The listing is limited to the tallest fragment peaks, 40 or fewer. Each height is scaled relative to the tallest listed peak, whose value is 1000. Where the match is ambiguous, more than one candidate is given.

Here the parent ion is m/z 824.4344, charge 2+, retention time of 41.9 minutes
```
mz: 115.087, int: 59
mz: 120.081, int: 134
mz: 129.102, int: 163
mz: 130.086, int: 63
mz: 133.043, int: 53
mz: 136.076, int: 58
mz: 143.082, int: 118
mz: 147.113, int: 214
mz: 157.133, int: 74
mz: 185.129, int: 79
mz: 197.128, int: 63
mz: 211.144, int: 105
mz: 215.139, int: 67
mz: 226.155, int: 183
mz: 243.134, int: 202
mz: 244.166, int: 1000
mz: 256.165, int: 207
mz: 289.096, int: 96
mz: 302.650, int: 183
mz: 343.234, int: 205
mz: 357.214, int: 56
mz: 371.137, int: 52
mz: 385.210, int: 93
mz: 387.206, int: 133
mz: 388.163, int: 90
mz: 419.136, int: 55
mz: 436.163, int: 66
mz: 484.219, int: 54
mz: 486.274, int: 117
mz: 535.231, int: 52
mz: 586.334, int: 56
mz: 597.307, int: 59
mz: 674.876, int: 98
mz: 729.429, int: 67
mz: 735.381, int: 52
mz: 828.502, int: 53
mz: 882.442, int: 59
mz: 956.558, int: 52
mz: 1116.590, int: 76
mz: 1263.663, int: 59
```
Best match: AALEFC(cam)QVC(cam)LLVPK
Reliability: 99%
Lower-ranked matches: none
Mods: carbamidomethylation on C6 and carbamidomethylation on C9 | Theoretical neutral mass: 1646.8524 Da | Intensity explained: 82% | Bond coverage: 10 of 13 | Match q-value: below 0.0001 | Source protein: Fragile X mental retardation syndrome (EmuJ_000524600, A0A068Y0H2) | Protein positions: 392-405 | Taxon: Echinococcus multilocularis | Order not shown by the fragments: C9-L11
Explained peaks: y1+ (147.113); y2+ (244.166); y3+ (343.234); y6+ (729.429); y7+ (828.502); y8+ (956.558); y9+ (1116.590); y10+ (1263.663); b2+ (143.082); b3+ (256.165); b4+ (385.210); y1-H2O+ (129.102); y1-NH3+ (130.086); y2-H2O+ (226.155); a2+ (115.087); a4+ (357.214); internal-AL-CO (157.133); internal-AL (185.129); internal-VP (197.128); internal-LE-CO (215.139); internal-LE (243.134); internal-C(cam)Q (289.096); internal-C(cam)LL (387.206); internal-C(cam)QV (388.163); internal-FC(cam)Q (436.163); internal-VC(cam)LL (486.274); internal-FC(cam)QV (535.231); imm. F (120.081); imm. C(cam) (133.043)

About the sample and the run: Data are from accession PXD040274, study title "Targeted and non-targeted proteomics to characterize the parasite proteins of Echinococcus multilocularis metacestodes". The biological source of the sample is Echinococcus multilocularis. Conditions of this sample: material: metacestode vesicle tissue; method: nanoLC C18, Q Exactive, data-dependent label-free. Proteins were digested with trypsin. Fragmentation technique: HCD.